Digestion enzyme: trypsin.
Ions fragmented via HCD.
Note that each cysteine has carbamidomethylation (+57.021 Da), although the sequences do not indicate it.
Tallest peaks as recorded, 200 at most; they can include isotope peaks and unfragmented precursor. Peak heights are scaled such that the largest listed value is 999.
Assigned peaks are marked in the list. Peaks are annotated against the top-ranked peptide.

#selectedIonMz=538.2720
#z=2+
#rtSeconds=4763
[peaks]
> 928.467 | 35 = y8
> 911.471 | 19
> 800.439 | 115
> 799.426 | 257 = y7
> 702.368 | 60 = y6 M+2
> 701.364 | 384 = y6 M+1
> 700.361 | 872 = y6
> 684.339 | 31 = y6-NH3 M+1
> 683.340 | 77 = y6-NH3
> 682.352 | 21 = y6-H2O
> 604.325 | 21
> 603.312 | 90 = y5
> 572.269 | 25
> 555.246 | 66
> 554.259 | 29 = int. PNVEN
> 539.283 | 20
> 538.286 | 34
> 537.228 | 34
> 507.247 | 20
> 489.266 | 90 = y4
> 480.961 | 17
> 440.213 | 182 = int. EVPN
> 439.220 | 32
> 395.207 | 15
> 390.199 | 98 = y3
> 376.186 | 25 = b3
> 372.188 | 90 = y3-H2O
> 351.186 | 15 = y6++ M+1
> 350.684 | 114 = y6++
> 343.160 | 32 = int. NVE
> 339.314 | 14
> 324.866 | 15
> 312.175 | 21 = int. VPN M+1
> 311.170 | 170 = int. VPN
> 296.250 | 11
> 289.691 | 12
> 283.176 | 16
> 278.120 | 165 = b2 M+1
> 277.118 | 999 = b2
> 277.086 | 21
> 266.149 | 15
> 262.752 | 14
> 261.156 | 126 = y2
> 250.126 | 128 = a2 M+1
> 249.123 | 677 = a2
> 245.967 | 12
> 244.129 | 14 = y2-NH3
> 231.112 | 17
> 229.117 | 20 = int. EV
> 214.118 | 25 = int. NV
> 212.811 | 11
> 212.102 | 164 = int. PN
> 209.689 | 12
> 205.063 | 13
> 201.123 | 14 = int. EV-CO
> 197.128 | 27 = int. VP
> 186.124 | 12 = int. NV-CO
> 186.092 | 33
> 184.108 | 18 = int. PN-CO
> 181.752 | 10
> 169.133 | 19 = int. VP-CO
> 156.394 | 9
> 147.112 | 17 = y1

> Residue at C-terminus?
K (lysine).

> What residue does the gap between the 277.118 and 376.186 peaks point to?
The interval measures 99.068 and matches valine (V), residue mass 99.068.

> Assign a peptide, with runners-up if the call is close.
- FEVPNVENK - 90%

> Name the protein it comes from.
Elongation factor P (efp, Q6MKB4, Bdellovibrio bacteriovorus), residues 60 to 68.

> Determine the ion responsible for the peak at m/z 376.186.
m/z 376.186 is assigned as b3, that is, the first 3 residues (FEV), charge 1+.